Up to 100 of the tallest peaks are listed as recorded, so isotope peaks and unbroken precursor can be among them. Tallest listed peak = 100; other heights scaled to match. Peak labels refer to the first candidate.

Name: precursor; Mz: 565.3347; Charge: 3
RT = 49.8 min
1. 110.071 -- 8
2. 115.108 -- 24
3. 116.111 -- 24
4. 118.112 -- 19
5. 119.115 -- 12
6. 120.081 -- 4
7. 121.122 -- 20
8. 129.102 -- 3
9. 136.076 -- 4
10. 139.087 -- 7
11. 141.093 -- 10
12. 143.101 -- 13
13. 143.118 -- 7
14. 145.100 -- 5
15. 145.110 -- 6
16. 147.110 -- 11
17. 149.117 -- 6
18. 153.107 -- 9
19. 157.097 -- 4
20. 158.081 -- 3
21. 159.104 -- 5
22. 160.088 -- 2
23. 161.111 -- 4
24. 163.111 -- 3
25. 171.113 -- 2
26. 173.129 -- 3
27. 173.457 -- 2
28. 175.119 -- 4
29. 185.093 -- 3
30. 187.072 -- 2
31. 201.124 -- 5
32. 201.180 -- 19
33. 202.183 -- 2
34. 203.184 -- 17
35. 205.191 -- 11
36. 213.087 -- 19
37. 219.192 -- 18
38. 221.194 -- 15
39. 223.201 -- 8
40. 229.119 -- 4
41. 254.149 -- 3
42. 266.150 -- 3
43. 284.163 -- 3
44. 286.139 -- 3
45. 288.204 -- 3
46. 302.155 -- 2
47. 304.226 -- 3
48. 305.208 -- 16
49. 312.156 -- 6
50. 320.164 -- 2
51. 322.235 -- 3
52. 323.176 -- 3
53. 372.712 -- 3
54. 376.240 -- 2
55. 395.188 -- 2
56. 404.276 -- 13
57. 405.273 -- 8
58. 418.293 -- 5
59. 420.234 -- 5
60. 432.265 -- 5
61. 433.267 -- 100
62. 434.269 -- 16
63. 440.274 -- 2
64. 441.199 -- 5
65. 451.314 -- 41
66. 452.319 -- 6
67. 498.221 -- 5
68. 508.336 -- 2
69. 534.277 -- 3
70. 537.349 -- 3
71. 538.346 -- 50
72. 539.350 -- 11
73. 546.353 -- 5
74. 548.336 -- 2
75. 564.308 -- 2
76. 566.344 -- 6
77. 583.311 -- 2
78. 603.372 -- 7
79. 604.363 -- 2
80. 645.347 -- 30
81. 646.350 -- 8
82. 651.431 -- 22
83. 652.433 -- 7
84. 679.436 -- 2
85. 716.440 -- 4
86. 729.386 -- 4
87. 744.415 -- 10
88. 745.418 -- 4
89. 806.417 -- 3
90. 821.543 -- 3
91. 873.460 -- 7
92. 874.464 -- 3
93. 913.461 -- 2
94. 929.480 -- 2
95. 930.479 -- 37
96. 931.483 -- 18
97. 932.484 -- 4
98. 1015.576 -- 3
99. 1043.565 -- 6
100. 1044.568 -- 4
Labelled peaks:
- 115.108: reporter
- 116.111: reporter
- 118.112: reporter
- 119.115: reporter
- 121.122: reporter
- 143.118: GI-CO internal
- 171.113: GI internal
- 173.129: LS-CO internal
- 187.072: EG internal
- 201.124: LS internal
- 213.087: PD internal
- 229.119: VE internal
- 286.139: VEG internal
- 312.156: PDV internal
- 405.273: a1
- 433.267: b1
- 434.269: b1 M+1
- 441.199: PDVE internal
- 451.314: y1
- 452.319: y1 M+1
- 498.221: PDVEG internal
- 538.346: y2
- 539.350: y2 M+1
- 645.347: b3
- 646.350: b3 M+1
- 651.431: y3
- 652.433: y3 M+1
- 744.415: b4
- 745.418: b4 M+1
- 821.543: y5
- 873.460: b5
- 874.464: b5 M+1
- 913.461: b6-NH3
- 930.479: b6
- 931.483: b6 M+1
- 932.484: b6 M+2
- 1043.565: b7
- 1044.568: b7 M+1
Candidate: (itraq8)-QPDVEGILSK(itraq8)
How sure: confident
Molecular formula: C61[13C]14H128N18[15N]2O23; Precursor mass error: -2.9 ppm; Order not shown by the fragments: P2-D3

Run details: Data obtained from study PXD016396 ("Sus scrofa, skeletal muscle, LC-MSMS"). Sample from Sus scrofa domesticus. Recorded for this sample: run type: fraction series; strain: Duroc x Landrace x Large White crossbred; material: longissimus dorsi skeletal muscle; multiplexed diets: control (1.31% lysine), lysine deficiency (0.83% lysine), lysine rescue, pooled reference; fraction: 12. Proteolytic enzyme: trypsin. Fragmentation by HCD; spectra measured on Orbitrap Fusion.